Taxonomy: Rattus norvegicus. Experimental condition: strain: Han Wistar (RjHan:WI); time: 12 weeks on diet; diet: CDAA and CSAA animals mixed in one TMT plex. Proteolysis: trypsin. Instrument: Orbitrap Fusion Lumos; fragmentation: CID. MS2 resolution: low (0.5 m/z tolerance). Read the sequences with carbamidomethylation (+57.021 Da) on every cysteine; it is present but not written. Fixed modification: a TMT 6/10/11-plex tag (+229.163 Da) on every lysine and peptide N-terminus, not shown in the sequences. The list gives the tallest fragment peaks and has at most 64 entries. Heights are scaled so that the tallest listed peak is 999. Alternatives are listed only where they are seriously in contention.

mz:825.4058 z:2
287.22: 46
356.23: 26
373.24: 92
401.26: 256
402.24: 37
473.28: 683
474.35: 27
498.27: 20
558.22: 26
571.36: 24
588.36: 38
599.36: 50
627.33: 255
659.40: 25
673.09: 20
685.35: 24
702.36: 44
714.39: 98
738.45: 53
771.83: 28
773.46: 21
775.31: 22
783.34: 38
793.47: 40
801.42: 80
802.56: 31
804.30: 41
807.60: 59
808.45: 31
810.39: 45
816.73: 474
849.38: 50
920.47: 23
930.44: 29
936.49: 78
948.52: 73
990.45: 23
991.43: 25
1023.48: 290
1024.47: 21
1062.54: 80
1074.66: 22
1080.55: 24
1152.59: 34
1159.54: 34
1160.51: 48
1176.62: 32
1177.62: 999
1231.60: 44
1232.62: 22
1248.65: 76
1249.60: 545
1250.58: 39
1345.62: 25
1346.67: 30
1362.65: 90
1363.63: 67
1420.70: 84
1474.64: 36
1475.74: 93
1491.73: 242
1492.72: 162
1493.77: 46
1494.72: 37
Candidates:
#1 GNPESSFNDANLR (99%)
Mods: only the fixed ones | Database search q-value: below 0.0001 | From protein: Cytochrome P450 2D3 (Cyp2d3, P12938) | Taxon: Rattus norvegicus | Precursor neutral mass: 1648.797 Da | Residues whose order the peaks leave open: none
Peaks accounted for:
287.22: b1
373.24: a2
401.26: b2
402.24: y3
473.28: y4
474.35: y4+i
498.27: b3
571.36: y5-NH3
588.36: y5
599.36: a4
627.33: b4
685.35: y6-NH3
702.36: y6
714.39: b5
773.46: a6
783.34: b6-H2O
801.42: b6
802.56: b6+i
816.73: precursor-H2O²⁺
849.38: y7
920.47: a7
930.44: b7-H2O
936.49: y8
948.52: b7
1023.48: y9
1024.47: y9+i
1062.54: b8
1152.59: y10
1159.54: b9-H2O
1160.51: b9-NH3
1177.62: b9
1248.65: b10
1249.60: y11
1250.58: y11+i
1346.67: y12-NH3
1362.65: b11
1475.74: b12